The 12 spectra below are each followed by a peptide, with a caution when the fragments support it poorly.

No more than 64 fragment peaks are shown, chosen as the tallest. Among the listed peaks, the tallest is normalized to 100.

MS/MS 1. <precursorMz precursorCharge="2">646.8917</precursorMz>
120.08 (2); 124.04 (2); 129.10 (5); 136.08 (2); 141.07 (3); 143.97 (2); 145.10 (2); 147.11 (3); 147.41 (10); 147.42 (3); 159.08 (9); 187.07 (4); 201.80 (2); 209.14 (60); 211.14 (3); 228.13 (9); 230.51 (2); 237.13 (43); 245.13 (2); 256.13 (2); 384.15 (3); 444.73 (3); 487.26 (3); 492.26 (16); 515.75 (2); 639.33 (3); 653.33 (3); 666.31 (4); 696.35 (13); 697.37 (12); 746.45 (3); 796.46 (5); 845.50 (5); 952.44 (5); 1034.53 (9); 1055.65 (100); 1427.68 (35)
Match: HVPLVSTQAVIK with an M+1 precursor
Confidence: low, 55%
Next best: none of these (low, 45%)
Neutral mass: 1291.769 Da (M+1 peak)
Assignments: {"129.10": "y1-H2O+", "147.11": "y1+", "209.14": "a2+", "211.14": "PL internal", "237.13": "b2+", "746.45": "y7+", "845.50": "y8+", "1055.65": "y10+"}

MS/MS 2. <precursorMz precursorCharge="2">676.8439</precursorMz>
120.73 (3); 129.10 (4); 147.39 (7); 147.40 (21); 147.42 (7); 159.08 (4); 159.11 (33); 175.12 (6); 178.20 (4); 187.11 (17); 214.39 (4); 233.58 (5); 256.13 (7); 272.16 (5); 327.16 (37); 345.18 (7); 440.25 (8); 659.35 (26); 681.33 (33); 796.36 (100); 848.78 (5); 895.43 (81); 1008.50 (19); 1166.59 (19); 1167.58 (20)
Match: SVSALVN(+0.98)SYQQR
Confidence: high, 98%
Modified residues: deamidation on N7
Precursor mass error: +0.0 ppm
Matched intensity: 78%
Neutral mass: 1351.673 Da
Assignments: {"159.08": "SA internal", "159.11": "a2+", "175.12": "y1+", "187.11": "b2+", "256.13": "b3-H2O+", "272.16": "SAL internal", "327.16": "b4-H2O+", "345.18": "b4+", "440.25": "b5-H2O+", "681.33": "y5+", "796.36": "y6+", "895.43": "y7+", "1008.50": "y8+", "1166.59": "y10+"}

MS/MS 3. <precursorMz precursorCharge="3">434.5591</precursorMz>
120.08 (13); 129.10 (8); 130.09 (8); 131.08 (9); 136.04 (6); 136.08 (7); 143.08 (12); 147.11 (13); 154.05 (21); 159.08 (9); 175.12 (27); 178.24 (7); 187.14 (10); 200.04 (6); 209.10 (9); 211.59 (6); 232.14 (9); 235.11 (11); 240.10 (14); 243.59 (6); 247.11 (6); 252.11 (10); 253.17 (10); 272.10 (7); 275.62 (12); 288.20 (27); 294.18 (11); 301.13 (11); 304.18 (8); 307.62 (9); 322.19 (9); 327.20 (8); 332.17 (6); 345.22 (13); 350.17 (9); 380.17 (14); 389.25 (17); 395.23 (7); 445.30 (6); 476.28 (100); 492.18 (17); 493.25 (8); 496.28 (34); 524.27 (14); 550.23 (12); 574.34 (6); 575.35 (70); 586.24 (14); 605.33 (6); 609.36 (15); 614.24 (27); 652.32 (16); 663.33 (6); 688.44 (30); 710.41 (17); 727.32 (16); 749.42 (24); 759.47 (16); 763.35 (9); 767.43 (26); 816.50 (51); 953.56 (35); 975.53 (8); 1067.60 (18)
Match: SM(+15.99)GGHGALVSTLR
Confidence: high, 99%
Modified residues: oxidation on M2
Precursor mass error: -0.2 ppm
Matched intensity: 50%
Protein match: S-formylglutathione hydrolase (LOC113492641, A0A7E5VCK3)
Protein's organism: Trichoplusia ni
Neutral mass: 1300.655 Da
Assignments: {"175.12": "y1+", "243.59": "b5++", "252.11": "GGH internal", "272.10": "b6++", "288.20": "y2+", "307.62": "b7++", "389.25": "y3+", "476.28": "y4+", "550.23": "b7-CH4SO+", "575.35": "y5+", "586.24": "a7+", "614.24": "b7+", "663.33": "b8-CH4SO+", "688.44": "y6+", "727.32": "b8+", "759.47": "y7+", "816.50": "y8+", "953.56": "y9+", "1067.60": "y11+"}

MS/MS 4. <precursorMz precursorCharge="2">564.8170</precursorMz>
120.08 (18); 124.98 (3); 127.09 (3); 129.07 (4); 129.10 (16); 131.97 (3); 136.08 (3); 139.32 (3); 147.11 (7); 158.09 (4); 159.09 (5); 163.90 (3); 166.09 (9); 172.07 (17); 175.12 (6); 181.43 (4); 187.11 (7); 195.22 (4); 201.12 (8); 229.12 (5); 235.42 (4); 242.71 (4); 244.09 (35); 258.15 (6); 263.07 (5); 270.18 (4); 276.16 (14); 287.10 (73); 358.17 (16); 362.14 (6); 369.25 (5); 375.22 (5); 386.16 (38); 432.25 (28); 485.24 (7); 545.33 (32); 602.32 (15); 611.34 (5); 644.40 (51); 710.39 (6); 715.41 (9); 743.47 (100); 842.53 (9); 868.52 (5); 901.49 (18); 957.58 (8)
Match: (+43.01)-GADVVVLGVEK
Confidence: fairly high, 90%
Modified residues: carbamylation on the N-terminus
Precursor mass error: +0.7 ppm
Matched intensity: 70%
Neutral mass: 1127.619 Da
Assignments: {"129.10": "y1-H2O+", "147.11": "y1+", "172.07": "b2+", "201.12": "VE-CO internal", "229.12": "VE internal", "258.15": "y2-H2O+", "270.18": "VLG internal", "276.16": "y2+", "287.10": "b3+", "358.17": "a4+", "369.25": "VVLG internal", "375.22": "y3+", "386.16": "b4+", "432.25": "y4+", "485.24": "b5+", "545.33": "y5+", "644.40": "y6+", "743.47": "y7+", "842.53": "y8+", "957.58": "y9+"}

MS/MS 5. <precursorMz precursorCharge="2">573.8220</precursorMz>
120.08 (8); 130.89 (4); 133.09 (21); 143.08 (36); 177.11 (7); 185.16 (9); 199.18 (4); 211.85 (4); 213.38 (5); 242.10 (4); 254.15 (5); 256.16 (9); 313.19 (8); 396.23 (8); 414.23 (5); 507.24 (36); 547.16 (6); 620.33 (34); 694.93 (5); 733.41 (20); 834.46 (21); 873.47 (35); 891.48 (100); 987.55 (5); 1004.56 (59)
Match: (+43.01)-VIGTLLGTSDK
Confidence: fairly high, 85%
Next best: none of these (very low, 15%)
Modified residues: carbamylation on the N-terminus
Precursor mass error: +0.2 ppm
Matched intensity: 81%
Protein match: Eukaryotic translation initiation factor 3 subunit F (LOC113506587, A0A7E5WWK3)
Protein's organism: Trichoplusia ni
Neutral mass: 1145.629 Da
Assignments: {"143.08": "b1+", "256.16": "b2+", "313.19": "b3+", "396.23": "b4-H2O+", "414.23": "b4+", "507.24": "y5+", "620.33": "y6+", "733.41": "y7+", "834.46": "y8+", "873.47": "y9-H2O+", "891.48": "y9+", "1004.56": "y10+"}

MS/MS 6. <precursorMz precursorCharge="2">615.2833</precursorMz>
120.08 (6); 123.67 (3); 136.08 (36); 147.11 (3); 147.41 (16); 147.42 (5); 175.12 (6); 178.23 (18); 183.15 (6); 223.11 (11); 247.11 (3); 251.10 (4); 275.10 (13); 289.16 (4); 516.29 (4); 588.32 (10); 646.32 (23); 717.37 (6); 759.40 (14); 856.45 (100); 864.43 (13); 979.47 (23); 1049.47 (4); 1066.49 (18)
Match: YSDFEWLRN
Confidence: high, 99%
Modified residues: none
Precursor mass error: +0.6 ppm
Matched intensity: 39%
Neutral mass: 1228.552 Da
Assignments: {"120.08": "F immonium", "136.08": "Y immonium", "223.11": "a2+", "251.10": "b2+", "289.16": "y2+", "588.32": "y4+", "717.37": "y5+", "864.43": "y6+", "979.47": "y7+", "1049.47": "y8-NH3+", "1066.49": "y8+"}

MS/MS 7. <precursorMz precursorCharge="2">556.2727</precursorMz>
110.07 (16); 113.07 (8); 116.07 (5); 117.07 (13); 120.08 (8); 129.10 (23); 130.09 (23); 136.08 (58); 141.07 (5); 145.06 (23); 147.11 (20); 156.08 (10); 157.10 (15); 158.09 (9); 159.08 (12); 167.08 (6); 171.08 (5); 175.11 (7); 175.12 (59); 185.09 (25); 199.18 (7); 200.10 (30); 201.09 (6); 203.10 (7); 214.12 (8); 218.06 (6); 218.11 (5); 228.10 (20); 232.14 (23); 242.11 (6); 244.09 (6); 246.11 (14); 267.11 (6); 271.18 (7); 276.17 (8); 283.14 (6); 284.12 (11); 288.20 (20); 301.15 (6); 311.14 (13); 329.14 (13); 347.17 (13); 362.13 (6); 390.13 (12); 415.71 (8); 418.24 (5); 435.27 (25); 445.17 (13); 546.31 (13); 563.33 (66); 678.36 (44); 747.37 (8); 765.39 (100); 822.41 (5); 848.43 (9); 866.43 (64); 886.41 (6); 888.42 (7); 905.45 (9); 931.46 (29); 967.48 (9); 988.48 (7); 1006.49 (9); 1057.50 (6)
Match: SGTTSDQFLR
Confidence: high, 99%
Modified residues: none
Precursor mass error: +0.3 ppm
Matched intensity: 58%
Protein match: 26S proteasome non-ATPase regulatory subunit 1 (LOC118267453, A0A2H1W0Q6)
Protein's organism: Spodoptera frugiperda
Neutral mass: 1110.531 Da
Assignments: {"117.07": "a2+", "120.08": "F immonium", "141.07": "GT-H2O internal", "145.06": "b2+", "158.09": "y1-NH3+", "159.08": "GT internal", "175.11": "TT-CO internal", "175.12": "y1+", "185.09": "TT-H2O internal", "203.10": "TT internal", "218.11": "a3+", "228.10": "b3-H2O+", "244.09": "DQ internal", "246.11": "b3+", "271.18": "y2-NH3+", "288.20": "y2+", "329.14": "b4-H2O+", "418.24": "y3-NH3+", "435.27": "y3+", "546.31": "y4-NH3+", "563.33": "y4+", "678.36": "y5+", "747.37": "y6-H2O+", "765.39": "y6+", "848.43": "y7-H2O+", "866.43": "y7+", "967.48": "y8+", "1006.49": "y9-H2O+"}

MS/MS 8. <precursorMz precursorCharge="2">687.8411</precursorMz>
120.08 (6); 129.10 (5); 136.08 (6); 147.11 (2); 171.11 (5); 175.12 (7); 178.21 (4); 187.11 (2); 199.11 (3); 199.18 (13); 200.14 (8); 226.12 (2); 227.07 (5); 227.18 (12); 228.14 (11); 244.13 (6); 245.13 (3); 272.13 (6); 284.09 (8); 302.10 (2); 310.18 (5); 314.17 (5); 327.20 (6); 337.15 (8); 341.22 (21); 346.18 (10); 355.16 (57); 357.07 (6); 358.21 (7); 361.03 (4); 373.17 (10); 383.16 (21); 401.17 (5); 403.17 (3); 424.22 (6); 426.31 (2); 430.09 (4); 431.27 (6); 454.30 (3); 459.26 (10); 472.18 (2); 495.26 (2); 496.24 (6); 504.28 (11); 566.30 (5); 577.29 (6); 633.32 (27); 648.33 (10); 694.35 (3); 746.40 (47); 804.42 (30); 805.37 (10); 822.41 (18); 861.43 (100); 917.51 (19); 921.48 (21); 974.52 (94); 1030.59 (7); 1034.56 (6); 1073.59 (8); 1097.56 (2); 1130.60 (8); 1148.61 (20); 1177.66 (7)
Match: EN(+0.98)GVLDIEETVR
Confidence: high, 98%
Modified residues: deamidation on N2
Precursor mass error: +0.2 ppm
Matched intensity: 47%
Neutral mass: 1373.668 Da
Assignments: {"175.12": "y1+", "227.07": "b2-H2O+", "272.13": "N(+0.98)GV internal", "284.09": "b3-H2O+", "302.10": "b3+", "358.21": "y3-NH3+", "373.17": "a4+", "383.16": "b4-H2O+", "401.17": "b4+", "496.24": "b5-H2O+", "504.28": "y4+", "633.32": "y5+", "746.40": "y6+", "861.43": "y7+", "974.52": "y8+", "1073.59": "y9+", "1130.60": "y10+"}

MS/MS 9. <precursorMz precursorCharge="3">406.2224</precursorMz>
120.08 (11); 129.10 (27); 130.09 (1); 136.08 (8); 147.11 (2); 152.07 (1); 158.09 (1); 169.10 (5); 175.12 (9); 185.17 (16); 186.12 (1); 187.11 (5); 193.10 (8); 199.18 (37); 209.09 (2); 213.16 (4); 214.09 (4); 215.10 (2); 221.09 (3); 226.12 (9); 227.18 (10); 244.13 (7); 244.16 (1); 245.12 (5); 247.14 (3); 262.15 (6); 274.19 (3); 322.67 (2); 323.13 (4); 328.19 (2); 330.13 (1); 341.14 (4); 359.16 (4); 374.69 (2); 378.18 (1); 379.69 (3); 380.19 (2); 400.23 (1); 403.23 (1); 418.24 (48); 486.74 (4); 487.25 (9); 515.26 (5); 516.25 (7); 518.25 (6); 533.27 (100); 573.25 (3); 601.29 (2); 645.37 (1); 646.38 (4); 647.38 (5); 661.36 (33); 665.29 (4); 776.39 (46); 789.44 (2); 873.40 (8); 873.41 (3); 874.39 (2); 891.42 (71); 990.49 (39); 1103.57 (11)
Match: LLVDDKN(+0.98)GVSR
Confidence: high, 99%
Modified residues: deamidation on N7
Precursor mass error: -0.4 ppm
Matched intensity: 78%
Neutral mass: 1215.645 Da
Assignments: {"158.09": "y1-NH3+", "169.10": "VS-H2O internal", "175.12": "y1+", "185.17": "LV-CO internal", "187.11": "VS internal", "199.18": "a2+", "213.16": "LV internal", "215.10": "VD internal", "227.18": "b2+", "244.13": "DK internal", "245.12": "y2-NH3+", "262.15": "y2+", "322.67": "y6-NH3++", "328.19": "LVD internal", "330.13": "VDD internal", "359.16": "DDK internal", "379.69": "y7-H2O++", "380.19": "y7-NH3++", "400.23": "y4-H2O+", "418.24": "y4+", "515.26": "y5-H2O+", "516.25": "y5-NH3+", "533.27": "y5+", "661.36": "y6+", "776.39": "y7+", "873.40": "y8-H2O+", "874.39": "y8-NH3+", "891.42": "y8+", "990.49": "y9+", "1103.57": "y10+"}

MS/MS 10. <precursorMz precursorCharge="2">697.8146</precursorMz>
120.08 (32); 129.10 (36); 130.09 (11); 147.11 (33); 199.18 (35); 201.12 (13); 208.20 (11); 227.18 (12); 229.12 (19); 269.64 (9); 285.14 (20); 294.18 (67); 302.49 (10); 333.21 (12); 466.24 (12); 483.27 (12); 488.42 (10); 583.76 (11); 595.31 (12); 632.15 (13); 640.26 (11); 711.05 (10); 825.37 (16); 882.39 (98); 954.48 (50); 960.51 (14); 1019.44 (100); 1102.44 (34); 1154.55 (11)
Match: VEFHGN(+0.98)DTAEFK
Confidence: fairly high, 95%
Modified residues: deamidation on N6
Precursor mass error: -0.3 ppm
Matched intensity: 64%
Protein match: WW domain-binding protein 2 (LOC113496872, A0A7E5VUV8)
Protein's organism: Trichoplusia ni
Neutral mass: 1393.615 Da
Assignments: {"120.08": "F immonium", "129.10": "y1-H2O+", "130.09": "y1-NH3+", "147.11": "y1+", "201.12": "a2+", "229.12": "b2+", "285.14": "FH internal", "294.18": "y2+", "583.76": "y10++", "595.31": "y5+", "825.37": "y7+", "882.39": "y8+", "1019.44": "y9+"}

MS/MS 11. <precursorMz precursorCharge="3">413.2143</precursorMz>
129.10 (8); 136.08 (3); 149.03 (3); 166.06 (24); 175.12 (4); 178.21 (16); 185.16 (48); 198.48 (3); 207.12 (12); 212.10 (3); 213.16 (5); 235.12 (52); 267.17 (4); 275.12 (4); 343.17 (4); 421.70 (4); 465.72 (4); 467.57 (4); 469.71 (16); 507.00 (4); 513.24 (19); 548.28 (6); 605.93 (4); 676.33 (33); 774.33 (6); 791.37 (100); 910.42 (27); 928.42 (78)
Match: IVPHN(+0.98)QSTNAR
Confidence: high, 98%
Modified residues: deamidation on N5
Precursor mass error: -0.0 ppm
Matched intensity: 78%
Protein match: WD repeat-containing protein 43 (LOC113505087, A0A7E5WTB8)
Protein's organism: Trichoplusia ni
Neutral mass: 1236.621 Da
Assignments: {"175.12": "y1+", "185.16": "a2+", "207.12": "PH-CO internal", "213.16": "b2+", "235.12": "PH internal", "513.24": "y9++", "548.28": "y5+", "676.33": "y6+", "774.33": "y7-NH3+", "791.37": "y7+", "910.42": "y8-H2O+", "928.42": "y8+"}

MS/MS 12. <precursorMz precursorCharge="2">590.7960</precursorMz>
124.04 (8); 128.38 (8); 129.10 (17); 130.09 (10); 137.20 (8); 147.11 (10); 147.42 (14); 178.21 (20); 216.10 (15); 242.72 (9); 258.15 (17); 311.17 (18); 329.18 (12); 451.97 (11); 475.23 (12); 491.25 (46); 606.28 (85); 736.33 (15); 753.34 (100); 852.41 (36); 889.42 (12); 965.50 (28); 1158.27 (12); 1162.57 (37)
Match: QSLVFN(+0.98)SEQK
Confidence: high, 98%
Modified residues: deamidation on N6
Precursor mass error: +0.2 ppm
Matched intensity: 73%
Protein match: Elongator complex protein 1 (LOC113503364, A0A7E5WLQ1)
Protein's organism: Trichoplusia ni
Neutral mass: 1179.577 Da
Assignments: {"129.10": "y1-H2O+", "130.09": "y1-NH3+", "147.11": "y1+", "216.10": "b2+", "258.15": "y2-NH3+", "311.17": "b3-H2O+", "329.18": "b3+", "491.25": "y4+", "606.28": "y5+", "736.33": "y6-NH3+", "753.34": "y6+", "852.41": "y7+", "965.50": "y8+"}

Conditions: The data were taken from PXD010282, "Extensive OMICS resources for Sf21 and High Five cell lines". The study's record names Spodoptera frugiperda and Trichoplusia ni. Peptides were produced with trypsin as the protease. The software merged each recognised isotope cluster into one peak at charge 1.